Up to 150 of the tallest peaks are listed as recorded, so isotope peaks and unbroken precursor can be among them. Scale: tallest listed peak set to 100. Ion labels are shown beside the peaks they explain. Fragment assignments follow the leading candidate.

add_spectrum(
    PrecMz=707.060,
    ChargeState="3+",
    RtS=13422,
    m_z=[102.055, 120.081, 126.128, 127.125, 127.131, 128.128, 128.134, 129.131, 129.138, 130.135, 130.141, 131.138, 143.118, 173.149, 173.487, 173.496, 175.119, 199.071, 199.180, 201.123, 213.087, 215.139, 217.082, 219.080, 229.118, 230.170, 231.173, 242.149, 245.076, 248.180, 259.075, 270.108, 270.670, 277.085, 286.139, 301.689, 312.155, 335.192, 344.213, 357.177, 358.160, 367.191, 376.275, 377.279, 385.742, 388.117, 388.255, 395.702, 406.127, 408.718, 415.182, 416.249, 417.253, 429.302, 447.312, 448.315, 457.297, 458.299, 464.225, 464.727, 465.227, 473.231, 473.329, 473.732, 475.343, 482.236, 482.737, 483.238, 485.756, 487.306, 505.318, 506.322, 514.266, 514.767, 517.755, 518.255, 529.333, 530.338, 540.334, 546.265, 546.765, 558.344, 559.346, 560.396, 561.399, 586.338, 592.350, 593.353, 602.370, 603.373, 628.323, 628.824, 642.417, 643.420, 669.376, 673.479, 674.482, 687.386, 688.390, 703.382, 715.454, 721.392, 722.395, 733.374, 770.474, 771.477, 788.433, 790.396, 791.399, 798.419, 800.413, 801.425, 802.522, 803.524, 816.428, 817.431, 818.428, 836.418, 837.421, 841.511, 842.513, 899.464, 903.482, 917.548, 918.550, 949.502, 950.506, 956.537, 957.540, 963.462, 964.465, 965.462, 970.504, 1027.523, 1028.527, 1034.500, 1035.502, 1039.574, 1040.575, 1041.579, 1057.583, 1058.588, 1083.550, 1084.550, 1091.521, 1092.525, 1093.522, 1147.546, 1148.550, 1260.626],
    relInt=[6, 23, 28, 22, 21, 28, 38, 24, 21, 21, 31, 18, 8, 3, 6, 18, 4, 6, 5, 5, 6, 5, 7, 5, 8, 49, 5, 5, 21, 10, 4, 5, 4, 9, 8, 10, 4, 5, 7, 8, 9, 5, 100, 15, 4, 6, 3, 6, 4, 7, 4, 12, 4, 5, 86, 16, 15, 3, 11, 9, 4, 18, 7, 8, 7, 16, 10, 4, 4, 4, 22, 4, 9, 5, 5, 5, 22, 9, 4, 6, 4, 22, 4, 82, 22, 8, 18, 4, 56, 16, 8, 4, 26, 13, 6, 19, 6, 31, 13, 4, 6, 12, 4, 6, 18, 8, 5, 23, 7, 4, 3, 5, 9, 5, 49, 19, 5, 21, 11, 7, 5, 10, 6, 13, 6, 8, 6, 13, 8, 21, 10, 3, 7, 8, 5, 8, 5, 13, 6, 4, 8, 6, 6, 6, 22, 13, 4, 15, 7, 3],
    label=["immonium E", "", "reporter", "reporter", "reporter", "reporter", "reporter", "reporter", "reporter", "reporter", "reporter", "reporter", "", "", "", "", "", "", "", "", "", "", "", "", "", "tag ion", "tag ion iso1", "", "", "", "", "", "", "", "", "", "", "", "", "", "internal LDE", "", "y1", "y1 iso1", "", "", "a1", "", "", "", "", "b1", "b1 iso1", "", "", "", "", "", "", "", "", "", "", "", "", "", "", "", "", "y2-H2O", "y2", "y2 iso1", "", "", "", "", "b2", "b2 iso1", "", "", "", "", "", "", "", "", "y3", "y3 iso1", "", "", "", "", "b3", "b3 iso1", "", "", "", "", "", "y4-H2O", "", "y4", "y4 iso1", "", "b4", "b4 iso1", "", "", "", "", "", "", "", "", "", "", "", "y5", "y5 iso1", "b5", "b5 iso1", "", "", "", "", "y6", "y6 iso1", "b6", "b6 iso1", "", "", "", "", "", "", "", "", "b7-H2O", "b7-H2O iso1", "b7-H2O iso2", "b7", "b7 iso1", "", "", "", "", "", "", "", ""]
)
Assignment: [+229.1629]-WIIQADTLLDESEK[+229.1629] 0.99
Modified residues: a TMT 6/10/11-plex tag on the N-terminus and a TMT 6/10/11-plex tag on K14 | Elemental formula: C90[13C]8H157N19[15N]2O30 | Calculated mass: 2118.1614 Da | Explained intensity: 40% | Bond coverage: 13 of 13 | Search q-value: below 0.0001
Probably mixed in: [+229.1629]-NLTEEM[+15.9949]AGLDEIIAK[+229.1629]/3 at m/z 707.72, with 447.312 [y2], 457.297 [b2], 558.344 [b3], 560.396 [y3], 673.479 [y4], 687.386 [b4], 802.522 [y5], 816.428 [b5], 917.548 [y6], 963.462 [b6], 1034.500 [b7], 1091.521 [b8]

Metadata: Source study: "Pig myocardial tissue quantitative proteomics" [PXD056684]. The biological source of the sample is Sus scrofa domesticus. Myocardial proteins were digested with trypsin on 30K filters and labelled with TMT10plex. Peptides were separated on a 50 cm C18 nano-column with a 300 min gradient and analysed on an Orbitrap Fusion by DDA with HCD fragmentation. Recorded for this sample: strain: Large White; material: myocardial tissue. Enzyme: trypsin. The fragmentation method was HCD, and the measurements were made on Orbitrap Fusion.